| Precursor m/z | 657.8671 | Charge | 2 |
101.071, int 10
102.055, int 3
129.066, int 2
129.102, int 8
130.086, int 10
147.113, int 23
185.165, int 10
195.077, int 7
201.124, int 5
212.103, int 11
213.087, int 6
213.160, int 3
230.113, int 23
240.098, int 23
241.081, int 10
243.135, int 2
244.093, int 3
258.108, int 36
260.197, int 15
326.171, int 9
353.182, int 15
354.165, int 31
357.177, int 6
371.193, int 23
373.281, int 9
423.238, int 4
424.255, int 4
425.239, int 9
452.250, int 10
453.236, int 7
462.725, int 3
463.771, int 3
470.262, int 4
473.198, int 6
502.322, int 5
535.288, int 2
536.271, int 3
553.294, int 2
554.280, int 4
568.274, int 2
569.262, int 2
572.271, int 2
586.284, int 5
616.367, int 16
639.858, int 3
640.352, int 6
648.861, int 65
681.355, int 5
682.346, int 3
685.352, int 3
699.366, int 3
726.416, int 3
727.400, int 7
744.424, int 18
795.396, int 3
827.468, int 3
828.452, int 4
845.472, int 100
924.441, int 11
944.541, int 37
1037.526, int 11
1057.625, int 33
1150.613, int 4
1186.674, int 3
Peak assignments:
m/z 101.071: a1
m/z 102.055: imm(E)
m/z 129.102: y1-18
m/z 130.086: y1-17
m/z 147.113: y1
m/z 185.165: int(LV-28)
m/z 201.124: int(VT)
m/z 213.160: int(LV)
m/z 230.113: a2
m/z 240.098: b2-18
m/z 241.081: b2-17
m/z 243.135: int(EL)
m/z 244.093: int(NE)
m/z 258.108: b2
m/z 260.197: y2
m/z 353.182: b3-18
m/z 354.165: b3-17
m/z 357.177: int(NEL)
m/z 371.193: b3
m/z 373.281: y3
m/z 423.238: y7^2+
m/z 452.250: b4-18
m/z 453.236: b4-17
m/z 463.771: y8-18^2+
m/z 470.262: b4
m/z 473.198: int(TQNE)
m/z 502.322: y4
m/z 553.294: b5-18
m/z 554.280: b5-17
m/z 616.367: y5
m/z 648.861: parent-18^2+
m/z 681.355: b6-18
m/z 682.346: b6-17
m/z 699.366: b6
m/z 726.416: y6-18
m/z 727.400: y6-17
m/z 744.424: y6
m/z 795.396: b7-18
m/z 827.468: y7-18
m/z 828.452: y7-17
m/z 845.472: y7
m/z 924.441: b8-18
m/z 944.541: y8
m/z 1037.526: b9-18
m/z 1057.625: y9
m/z 1150.613: b10-18
m/z 1186.674: y10
Match: QELVTQNELLK - 99%
Modifications: none
Calculated monoisotopic mass: 1313.7191 Da
Error: +0.4 ppm
Matched intensity: 89%
Bond coverage: 10 of 10
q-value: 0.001
Source protein: TNFAIP3-interacting protein 1 (TNIP1, Q15025)
Residues whose order the peaks leave open: none

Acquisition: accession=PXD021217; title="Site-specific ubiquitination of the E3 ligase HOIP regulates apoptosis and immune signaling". Sample: Homo sapiens. Experimental condition: strain: HEK293T; material: cells; extract: GST-linear TUBE pulldown, in-gel tryptic digest. The digestion used trypsin. Instrument = Q Exactive; fragmentation = HCD.